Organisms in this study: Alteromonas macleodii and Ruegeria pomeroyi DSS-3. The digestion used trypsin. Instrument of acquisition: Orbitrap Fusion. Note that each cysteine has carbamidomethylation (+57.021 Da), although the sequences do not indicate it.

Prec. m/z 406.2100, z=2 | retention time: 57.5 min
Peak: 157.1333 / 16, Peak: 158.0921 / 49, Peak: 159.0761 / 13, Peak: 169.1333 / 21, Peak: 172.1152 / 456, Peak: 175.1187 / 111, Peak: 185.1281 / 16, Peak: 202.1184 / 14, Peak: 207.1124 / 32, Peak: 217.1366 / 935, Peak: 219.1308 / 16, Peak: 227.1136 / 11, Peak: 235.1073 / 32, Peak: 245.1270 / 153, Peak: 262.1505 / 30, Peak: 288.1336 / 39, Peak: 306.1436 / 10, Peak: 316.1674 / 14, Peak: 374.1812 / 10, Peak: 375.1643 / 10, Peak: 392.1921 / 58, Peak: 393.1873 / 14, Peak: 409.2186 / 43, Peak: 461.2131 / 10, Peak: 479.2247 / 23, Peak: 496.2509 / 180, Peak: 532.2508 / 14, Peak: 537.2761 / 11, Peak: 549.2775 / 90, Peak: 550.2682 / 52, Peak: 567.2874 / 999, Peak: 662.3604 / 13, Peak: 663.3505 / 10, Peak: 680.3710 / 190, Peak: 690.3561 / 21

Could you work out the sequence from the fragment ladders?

The 2+ precursor at m/z 406.2100 corresponds to a neutral mass of 810.405 Da.

y fragments, read from the C-terminus, starting with one water and one proton (19.018):
y1 175.1187: +156.1009 = R
y2 262.1505: +87.0318 = S
y3 409.2186: +147.0681 = F
y4 496.2509: +87.0323 = S
y5 567.2874: +71.0365 = A
y6 680.3710: +113.0836 = L/I
Gap from the last y ion to MH+: 131.04 = M

The b series goes from the N-terminus, and its starting value is a proton (1.007):
b(n) 316.1674: +315.1601 = a gap, left open
b(n) 550.2682: +234.1008 = a gap consistent with A + Y, or F + S, or H + P
Mass difference, last b ion to MH+ minus H2O: 243.13 = a gap consistent with D + K, or R + S

Assigned peptide MIASFSR, theoretical mass 810.406 Da. The ladders do not distinguish L from I.

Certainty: 0.99
Annotation: 567.2874 is y5, 217.1366 is a2, 680.3710 is y6, 496.2509 is y4, 175.1187 is y1, 549.2775 is y5-H2O, 392.1921 is y3-NH3, 550.2682 is b5, 158.0921 is y1-NH3, 409.2186 is y3, 288.1336 is internal ASF-H2O, 207.1124 is internal SF-CO, 235.1073 is internal SF, 262.1505 is y2, 479.2247 is y4-NH3, 185.1281 is internal IA, 157.1333 is internal IA-CO, 316.1674 is b3, 159.0761 is internal AS, 662.3604 is y6-H2O, 306.1436 is internal ASF, 663.3505 is y6-NH3